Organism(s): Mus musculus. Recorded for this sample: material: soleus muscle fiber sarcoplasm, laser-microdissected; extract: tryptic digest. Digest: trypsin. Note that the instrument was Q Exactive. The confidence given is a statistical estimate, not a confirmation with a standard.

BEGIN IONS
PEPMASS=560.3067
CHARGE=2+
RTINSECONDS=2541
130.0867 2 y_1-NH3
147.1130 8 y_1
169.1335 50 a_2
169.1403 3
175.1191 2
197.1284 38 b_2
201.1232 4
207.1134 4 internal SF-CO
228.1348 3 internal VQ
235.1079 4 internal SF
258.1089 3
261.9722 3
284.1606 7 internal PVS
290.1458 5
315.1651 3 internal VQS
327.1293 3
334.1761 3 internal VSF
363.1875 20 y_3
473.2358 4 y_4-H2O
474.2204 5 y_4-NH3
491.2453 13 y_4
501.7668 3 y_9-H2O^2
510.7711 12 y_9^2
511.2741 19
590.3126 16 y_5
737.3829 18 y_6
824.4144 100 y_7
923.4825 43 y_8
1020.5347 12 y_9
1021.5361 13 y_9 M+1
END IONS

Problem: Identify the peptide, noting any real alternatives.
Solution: VPVSFVQSEK
Probability: 99%
Other candidates: none close